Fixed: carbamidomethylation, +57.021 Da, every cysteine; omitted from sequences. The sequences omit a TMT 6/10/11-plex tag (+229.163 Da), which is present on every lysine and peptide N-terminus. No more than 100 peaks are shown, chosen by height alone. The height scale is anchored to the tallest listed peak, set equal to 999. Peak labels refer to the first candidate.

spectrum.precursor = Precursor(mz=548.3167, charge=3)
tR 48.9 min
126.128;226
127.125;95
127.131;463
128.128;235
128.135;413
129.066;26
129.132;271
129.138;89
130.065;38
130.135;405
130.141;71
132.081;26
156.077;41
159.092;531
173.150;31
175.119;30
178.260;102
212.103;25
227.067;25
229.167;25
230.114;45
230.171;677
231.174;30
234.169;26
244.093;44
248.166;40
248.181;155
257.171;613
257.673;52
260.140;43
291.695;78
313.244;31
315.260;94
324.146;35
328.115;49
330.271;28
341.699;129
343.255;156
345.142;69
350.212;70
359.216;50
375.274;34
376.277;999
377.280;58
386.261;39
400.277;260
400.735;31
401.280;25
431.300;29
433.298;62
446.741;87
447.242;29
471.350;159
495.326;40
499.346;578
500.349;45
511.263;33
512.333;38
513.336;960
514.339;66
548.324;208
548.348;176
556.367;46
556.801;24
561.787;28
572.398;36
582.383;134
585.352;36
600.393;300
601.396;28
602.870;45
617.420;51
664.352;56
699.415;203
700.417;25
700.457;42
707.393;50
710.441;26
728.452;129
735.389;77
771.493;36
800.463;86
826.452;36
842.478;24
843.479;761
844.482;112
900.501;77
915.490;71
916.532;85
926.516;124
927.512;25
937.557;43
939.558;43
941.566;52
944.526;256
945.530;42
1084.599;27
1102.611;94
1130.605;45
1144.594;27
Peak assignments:
y1 376.277
y2 513.336
b6 843.479
cleaved tag 230.171
y2^2+ 257.171
b3 499.346
imm W 159.092
reporter 127.131
reporter 128.135
reporter 130.135
b4 600.393
reporter 129.132
b2 400.277
b7 944.526
reporter 128.128
reporter 126.128
y3 699.415
a3 471.350
b1 343.255
b4-18 582.383
b5 728.452
y3-17^2+ 341.699
b7-18 926.516
b6 M+1 844.482
reporter 127.125
a1 315.260
a8 1102.611
reporter 129.138
y4 800.463
a7 916.532
reporter 130.141
y5 915.490
y3^2+ 350.212
internal-TQD 345.142
y2 M+1 514.339
y1 M+1 377.280
y2^2+ M+1 257.673
b3 M+1 500.349
b8 1130.605
internal-TQ 230.114
internal-QD 244.093
b7 M+1 945.530
a5 700.457
y2-18 495.326
a4 572.398
b6-17 826.452
internal-WH 324.146
y4^2+ 400.735
cleaved tag M+1 231.174
b4 M+1 601.396
y7 1144.594
b5-18 710.441
b2 M+1 401.280
b7-18 M+1 927.512
internal-TQ-18 212.103
y3 M+1 700.417
Sequence: IGVTQDTWHK
Match confidence: very high
Elemental formula: C69[13C]8H121N17[15N]2O20
Calculated monoisotopic mass: 1641.9244 Da
Error: +2.3 ppm
Share of listed intensity explained: 82%
Bonds covered: 9 of 9
Observed mass: 1641.928 Da

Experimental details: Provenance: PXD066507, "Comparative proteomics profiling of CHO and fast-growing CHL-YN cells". Organism: Cricetulus griseus. RIPA lysis, DTT/iodoacetamide, SP3 cleanup, on-bead trypsin digestion, TMT10plex labelling, pooling, basic reversed-phase fractionation into 24 fractions; nanoLC C18 90 min gradient, Orbitrap Fusion Lumos, data-dependent top-15 HCD MS2. Sample details: tmt channels: CHO-K1-IgG cells, CHL-YN-IgG cells, lung tissue (triplicates); fraction: 12. Digest: trypsin. MS instrument: Orbitrap Fusion Lumos | fragmentation: HCD.